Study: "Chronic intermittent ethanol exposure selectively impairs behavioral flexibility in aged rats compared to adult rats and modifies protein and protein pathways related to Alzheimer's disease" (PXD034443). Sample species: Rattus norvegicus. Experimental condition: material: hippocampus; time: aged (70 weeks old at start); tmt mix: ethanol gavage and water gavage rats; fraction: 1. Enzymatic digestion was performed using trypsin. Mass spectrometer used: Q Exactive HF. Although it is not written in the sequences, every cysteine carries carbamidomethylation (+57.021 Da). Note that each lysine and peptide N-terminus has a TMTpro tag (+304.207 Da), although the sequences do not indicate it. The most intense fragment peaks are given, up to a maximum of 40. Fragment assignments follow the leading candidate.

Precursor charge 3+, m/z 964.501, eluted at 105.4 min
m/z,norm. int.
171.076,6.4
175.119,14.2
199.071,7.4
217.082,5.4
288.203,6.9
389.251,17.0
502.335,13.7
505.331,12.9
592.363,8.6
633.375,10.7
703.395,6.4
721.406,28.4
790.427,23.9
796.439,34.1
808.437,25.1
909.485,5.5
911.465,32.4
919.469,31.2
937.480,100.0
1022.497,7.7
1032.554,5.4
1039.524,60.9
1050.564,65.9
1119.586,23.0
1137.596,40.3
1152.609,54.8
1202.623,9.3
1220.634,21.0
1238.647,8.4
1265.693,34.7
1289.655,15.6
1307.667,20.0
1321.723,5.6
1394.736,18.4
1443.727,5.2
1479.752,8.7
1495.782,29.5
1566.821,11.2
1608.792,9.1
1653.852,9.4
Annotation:
175.119,y1 +R
288.203,y2 +L
389.251,y3 +T
502.335,y4 +L
633.375,y5 +M
796.439,y6 +Y
911.465,y7 +D
1039.524,y8 +Q
1152.609,y9 +L
1265.693,y10 +L
1394.736,y11 +E
1495.782,y12 +T
1566.821,y13 +A
1653.852,y14 +S
505.331,b2 +TV
592.363,b3 +S
721.406,b4 +E
808.437,b5 +S
937.480,b6 +E
1050.564,b7 +L
1137.596,b8 +S
1238.647,b9 +T
1022.497,y8-NH3
703.395,b4-H2O
790.427,b5-H2O
919.469,b6-H2O
1032.554,b7-H2O
1119.586,b8-H2O
1220.634,b9-H2O
1307.667,b10-H2O
1479.752,b12-H2O
1608.792,b13-H2O
909.485,a6
199.071,internal-SE-H2O
217.082,internal-SE
Best hit: TVSESELSTSATELLQDYMLTLR
Est. probability: 99%
Alternatives: none found
Mods: only the fixed ones | Formula: C118[13C]7H208N28[15N]2O45S | Calculated monoisotopic mass: 2890.4806 Da | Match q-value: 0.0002 | Organism: Rattus norvegicus | Measured neutral mass: 2890.481 Da